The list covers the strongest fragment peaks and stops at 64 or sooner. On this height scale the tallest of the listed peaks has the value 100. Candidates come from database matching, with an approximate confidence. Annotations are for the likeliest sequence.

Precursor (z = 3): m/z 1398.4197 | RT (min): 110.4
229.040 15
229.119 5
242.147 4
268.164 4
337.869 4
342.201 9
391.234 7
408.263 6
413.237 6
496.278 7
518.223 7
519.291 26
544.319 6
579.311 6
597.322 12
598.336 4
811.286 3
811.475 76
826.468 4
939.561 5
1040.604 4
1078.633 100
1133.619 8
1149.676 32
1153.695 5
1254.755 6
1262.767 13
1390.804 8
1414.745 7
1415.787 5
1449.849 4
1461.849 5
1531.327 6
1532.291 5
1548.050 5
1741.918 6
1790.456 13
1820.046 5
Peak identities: y5 (544.319); y8 +PGL (811.475); y11 +PAV (1078.633); y12 +A (1149.676); y13 +L (1262.767); y14 +Q (1390.804); y15 +A (1461.849); b2 +DI (229.119); b3 +L (342.201); b4 +A (413.237); b11 (1133.619); b5-H2O (496.278); b6-H2O (597.322); int(PAV) (268.164); int(PPPV) (391.234); int(PTFGD) (518.223); int(PPPVQ) (519.291)
Peptide call: DILATTPPPVQPPILTITC(cam)PTFGDWAQLAPAVPGLQGALR (0.90)
PTMs: carbamidomethylation on C19; Molecular formula: C193H306N48O54S; Explained intensity: 73%; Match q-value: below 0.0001; Protein match: Microtubule-associated protein 1S (MAP1S, Q66K74); Location: 151-190; Organism: Homo sapiens; Observed mass: 4192.237 Da

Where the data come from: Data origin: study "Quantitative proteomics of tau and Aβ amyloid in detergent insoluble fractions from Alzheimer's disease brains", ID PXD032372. Sample source (organism): Homo sapiens. Sarkosyl-insoluble pellets from frontal cortex of Alzheimer's disease brains were analysed by quantitative proteomics to measure amyloid-beta and tau peptides and their modifications. All runs are from AD brains; there is no control group. Sample details: material: frontal cortex; clinical group: Alzheimer's disease. Digestion was done with trypsin. Mass spectrometer: Orbitrap Eclipse. Fragmentation method: HCD.